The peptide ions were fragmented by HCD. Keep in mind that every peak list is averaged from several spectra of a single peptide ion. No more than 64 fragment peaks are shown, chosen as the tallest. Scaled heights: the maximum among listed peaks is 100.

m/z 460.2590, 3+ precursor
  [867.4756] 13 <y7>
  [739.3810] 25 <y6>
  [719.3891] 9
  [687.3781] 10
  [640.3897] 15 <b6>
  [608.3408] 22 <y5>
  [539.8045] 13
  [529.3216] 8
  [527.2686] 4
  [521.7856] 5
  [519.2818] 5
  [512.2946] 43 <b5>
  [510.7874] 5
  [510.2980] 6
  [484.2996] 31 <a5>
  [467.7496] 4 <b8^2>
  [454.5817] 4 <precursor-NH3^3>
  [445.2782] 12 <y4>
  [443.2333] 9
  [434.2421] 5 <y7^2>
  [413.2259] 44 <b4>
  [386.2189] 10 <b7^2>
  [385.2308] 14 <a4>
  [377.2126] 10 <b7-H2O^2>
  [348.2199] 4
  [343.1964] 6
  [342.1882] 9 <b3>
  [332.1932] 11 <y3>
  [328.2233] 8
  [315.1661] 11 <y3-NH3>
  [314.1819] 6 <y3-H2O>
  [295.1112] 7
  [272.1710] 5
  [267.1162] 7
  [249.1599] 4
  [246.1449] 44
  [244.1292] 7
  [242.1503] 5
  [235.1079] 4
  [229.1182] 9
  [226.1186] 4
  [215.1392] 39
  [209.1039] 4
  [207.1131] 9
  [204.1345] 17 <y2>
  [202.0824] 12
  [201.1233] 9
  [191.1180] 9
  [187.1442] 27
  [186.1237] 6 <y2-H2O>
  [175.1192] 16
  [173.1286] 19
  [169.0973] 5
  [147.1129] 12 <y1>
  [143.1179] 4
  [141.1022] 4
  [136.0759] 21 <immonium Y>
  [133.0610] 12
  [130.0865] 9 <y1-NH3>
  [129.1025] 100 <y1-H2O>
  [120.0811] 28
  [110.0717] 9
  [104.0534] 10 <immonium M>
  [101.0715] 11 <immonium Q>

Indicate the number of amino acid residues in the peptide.
12 amino acid residues.

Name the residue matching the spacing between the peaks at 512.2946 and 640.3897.
With a residue mass of 128.0950, lysine (K) matches the gap of 128.0951.

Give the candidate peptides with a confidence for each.
RANAVKMYLQGK
Match probability: 0.99